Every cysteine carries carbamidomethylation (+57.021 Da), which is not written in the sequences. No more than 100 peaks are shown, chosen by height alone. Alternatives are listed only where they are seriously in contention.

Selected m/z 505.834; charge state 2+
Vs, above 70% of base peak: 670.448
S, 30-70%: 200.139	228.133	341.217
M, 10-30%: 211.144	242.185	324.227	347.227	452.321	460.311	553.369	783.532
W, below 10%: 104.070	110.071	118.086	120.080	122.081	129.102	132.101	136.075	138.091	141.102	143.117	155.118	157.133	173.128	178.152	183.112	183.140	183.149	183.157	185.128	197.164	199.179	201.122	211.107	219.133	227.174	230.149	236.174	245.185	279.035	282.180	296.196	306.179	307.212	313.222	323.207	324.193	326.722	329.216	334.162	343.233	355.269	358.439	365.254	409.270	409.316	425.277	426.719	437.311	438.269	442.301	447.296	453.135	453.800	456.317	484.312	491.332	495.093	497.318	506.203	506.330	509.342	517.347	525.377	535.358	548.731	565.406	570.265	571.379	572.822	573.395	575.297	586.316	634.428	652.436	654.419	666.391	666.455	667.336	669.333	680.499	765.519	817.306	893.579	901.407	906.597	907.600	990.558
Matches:
  NLIPILKTV, probability 99%
Modifications: none
Calculated monoisotopic mass: 1009.6536 Da
Backbone bonds with an ion: 7 of 8
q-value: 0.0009
Fragment annotation:
y6	670.448
a2	200.139
b2	228.133
b3	341.217
PILK internal	452.321
LIP internal	324.227
LK internal	242.185
y7	783.532
y3	347.227
PILKT internal	553.369
IP internal	211.144
y4	460.311
IP-CO internal	183.149
y6-H2O	652.436
b3-NH3	324.193
b3-H2O	323.207
LIPI internal	437.311
y5	573.395
y4-H2O	442.301
y2	219.133
y3-H2O	329.216
a3	313.222
ILK internal	355.269
LKT internal	343.233
KT internal	230.149
y7-H2O	765.519
b2-NH3	211.107
y2-H2O	201.122
y6-H2O++	326.722
LI-CO internal	199.179
b8	893.579
LI internal	227.174
y1	118.086
precursor-NH3++	497.318
b4	438.269
ILKT internal	456.317
b8++	447.296

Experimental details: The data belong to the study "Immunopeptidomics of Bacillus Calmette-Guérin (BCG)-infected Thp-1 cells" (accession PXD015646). Recorded for this sample: organism: Homo sapiens infected with Mycobacterium bovis BCG; strain: THP-1; material: macrophage-like cells (PMA-differentiated); treatment: infection with BCG-GFP; extract: HLA class I-bound peptides (W6/32 immunoprecipitation); fraction: pooled odd HPLC fractions. The experiment did not involve protease digestion of the sample. The peptides were measured on Orbitrap Fusion Lumos.